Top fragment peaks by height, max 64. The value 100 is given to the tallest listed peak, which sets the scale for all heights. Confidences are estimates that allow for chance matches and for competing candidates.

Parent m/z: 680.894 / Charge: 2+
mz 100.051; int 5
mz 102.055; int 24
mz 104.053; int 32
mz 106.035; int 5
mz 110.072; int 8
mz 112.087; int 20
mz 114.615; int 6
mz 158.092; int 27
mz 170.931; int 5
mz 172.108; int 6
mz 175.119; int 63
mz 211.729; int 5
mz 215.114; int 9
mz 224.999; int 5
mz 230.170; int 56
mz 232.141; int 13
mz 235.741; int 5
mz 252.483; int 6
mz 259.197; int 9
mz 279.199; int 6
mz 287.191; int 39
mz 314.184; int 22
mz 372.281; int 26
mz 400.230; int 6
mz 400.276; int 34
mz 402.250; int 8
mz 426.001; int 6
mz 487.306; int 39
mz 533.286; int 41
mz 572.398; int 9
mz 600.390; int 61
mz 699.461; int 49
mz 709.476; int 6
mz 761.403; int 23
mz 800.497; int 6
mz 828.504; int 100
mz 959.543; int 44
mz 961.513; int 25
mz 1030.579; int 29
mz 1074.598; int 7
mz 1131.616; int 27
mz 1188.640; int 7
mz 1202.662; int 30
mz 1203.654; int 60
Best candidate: [TMT6plex]-GLSLVEMAVGR
Reliability: high, 99%
Chemical formula: C56[13C]4H106N15[15N]O17S
Calculated mass: 1359.7747 Da
Share of listed intensity explained: 79%
Protein: Dual specificity mitogen-activated protein kinase kinase 1 (MAP2K1, Q02750)
Residues: 250-260
Taxon: Homo sapiens
Specificity: one end was not made by the enzyme
Identified fragments: immonium E at 102.06, immonium M at 104.05, immonium R-NH3 at 112.09, y1-NH3 at 158.09, y1 at 175.12, y2-NH3 at 215.11, intact tag at 230.17, y2 at 232.14, a1 at 259.20, b1 at 287.19, y3-NH3 at 314.18, a2 at 372.28, b2 at 400.28, y4 at 402.25, b3 at 487.31, y5 at 533.29, a4 at 572.40, b4 at 600.39, b5 at 699.46, y7 at 761.40, b6 at 828.50, b7 at 959.54, y9 at 961.51, b8 at 1030.58, y10 at 1074.60

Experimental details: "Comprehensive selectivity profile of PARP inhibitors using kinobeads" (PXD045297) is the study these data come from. Derived from Homo sapiens. Lysate mix (HEK293, K-562, placenta, HepG2) incubated with kinobeads and inhibitor dose series (30 uM start, 5-fold dilution); TMT labelled, no offline fractionation, Orbitrap LC-MS/MS. Conditions of this sample: material: lysate mix of HEK293, K-562, HepG2 cells and placenta; method: kinobeads pull-down, TMT labelled. Enzyme: trypsin.